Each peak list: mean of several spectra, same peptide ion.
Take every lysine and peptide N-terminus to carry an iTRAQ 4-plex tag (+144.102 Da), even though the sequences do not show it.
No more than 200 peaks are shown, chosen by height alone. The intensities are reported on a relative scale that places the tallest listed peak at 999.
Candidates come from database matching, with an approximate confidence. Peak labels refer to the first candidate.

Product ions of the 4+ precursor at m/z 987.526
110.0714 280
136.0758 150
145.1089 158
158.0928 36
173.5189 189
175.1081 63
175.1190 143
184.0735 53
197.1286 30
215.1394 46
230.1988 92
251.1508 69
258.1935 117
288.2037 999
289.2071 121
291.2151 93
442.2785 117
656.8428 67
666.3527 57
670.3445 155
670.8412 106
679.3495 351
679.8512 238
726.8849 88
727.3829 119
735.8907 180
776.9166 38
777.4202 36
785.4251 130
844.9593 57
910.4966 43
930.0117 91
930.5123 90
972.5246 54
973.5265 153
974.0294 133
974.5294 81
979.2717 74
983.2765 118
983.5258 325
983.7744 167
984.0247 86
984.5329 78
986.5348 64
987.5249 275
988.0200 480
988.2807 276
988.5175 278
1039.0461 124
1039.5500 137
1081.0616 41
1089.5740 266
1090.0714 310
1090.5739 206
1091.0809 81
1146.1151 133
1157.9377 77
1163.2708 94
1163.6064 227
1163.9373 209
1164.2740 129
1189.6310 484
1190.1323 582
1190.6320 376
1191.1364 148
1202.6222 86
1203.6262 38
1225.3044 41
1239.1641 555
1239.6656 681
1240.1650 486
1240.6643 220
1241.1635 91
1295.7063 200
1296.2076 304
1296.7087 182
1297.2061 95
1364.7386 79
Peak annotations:
immonium H: 110.0714
immonium Y: 136.0758
tag ion: 145.1089
y1-NH3+: 158.0928
y1+: 175.1190
int(LT-H2O): 197.1286
int(LT): 215.1394
a1+: 230.1988
int(HL): 251.1508
b1+: 258.1935
y2+: 288.2037
y2+ 13C: 289.2071
b3-H2O+: 442.2785
b11-H2O++: 670.3445
b11-H2O++ 13C: 670.8412
b11++: 679.3495
b11++ 13C: 679.8512
b12-H2O++: 726.8849
b12-NH3++: 727.3829
b12++: 735.8907
b13-NH3++: 776.9166
b13-NH3++ 13C: 777.4202
b13++: 785.4251
y15++: 844.9593
y17++: 930.0117
y17++ 13C: 930.5123
y18++: 973.5265
y18++ 13C: 974.0294
y18++ 13C2: 974.5294
prec-NH3++++: 983.2765
y9+: 983.5258
y9+ 13C: 984.5329
prec++++: 987.5249
y19++: 1039.0461
y19++ 13C: 1039.5500
y20-NH3++: 1081.0616
y20++: 1089.5740
y20++ 13C: 1090.0714
y20++ 13C2: 1090.5739
y20++ 13C3: 1091.0809
y21++: 1146.1151
y32+++: 1163.2708
y32+++ 13C: 1163.6064
y32+++ 13C2: 1163.9373
y32+++ 13C3: 1164.2740
y22++: 1189.6310
y22++ 13C: 1190.1323
y22++ 13C2: 1190.6320
y22++ 13C3: 1191.1364
b10-H2O+: 1202.6222
b10-H2O+ 13C: 1203.6262
y23++: 1239.1641
y23++ 13C: 1239.6656
y23++ 13C2: 1240.1650
y23++ 13C3: 1240.6643
y24++: 1295.7063
y24++ 13C: 1296.2076
y24++ 13C2: 1296.7087
y24++ 13C3: 1297.2061
First choice: LTTPTYGDLNHLVSLTMSGITTSLRFPGQLNADLR - good
Modifications: only the fixed ones
Calculated mass: 3946.0744 Da
Cleavages seen: 14 of 34

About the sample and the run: Source organism: Plasmodium falciparum. Peptides were fragmented with HCD.